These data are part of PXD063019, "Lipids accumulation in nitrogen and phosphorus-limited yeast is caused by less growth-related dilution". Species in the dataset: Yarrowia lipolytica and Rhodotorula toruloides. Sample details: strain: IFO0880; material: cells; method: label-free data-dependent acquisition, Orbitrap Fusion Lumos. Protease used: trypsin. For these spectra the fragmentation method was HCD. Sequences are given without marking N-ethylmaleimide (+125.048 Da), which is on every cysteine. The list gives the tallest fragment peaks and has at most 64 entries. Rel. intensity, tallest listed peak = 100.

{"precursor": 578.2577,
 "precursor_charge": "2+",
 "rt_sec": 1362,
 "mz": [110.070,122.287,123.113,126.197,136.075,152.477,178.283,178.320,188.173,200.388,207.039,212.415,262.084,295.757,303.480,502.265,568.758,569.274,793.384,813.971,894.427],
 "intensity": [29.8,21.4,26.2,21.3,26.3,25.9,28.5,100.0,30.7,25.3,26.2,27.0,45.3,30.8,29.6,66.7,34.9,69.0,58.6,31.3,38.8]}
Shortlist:
1. M(+15.99)NTYQPETR: fairly high, 90%
Molecular formula: C47H74N14O18S | Precursor mass error: -1.5 ppm | Share of listed intensity explained: 30% | Bonds covered: 3 of 8 | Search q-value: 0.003 | Measured neutral mass: 1154.501 Da | Order not fixed by the main ion series: M1-N2, Y4-Q5, P6-R9
Fragment matches:
136.075,immonium Y
262.084,b2
502.265,y4
793.384,y6
894.427,y7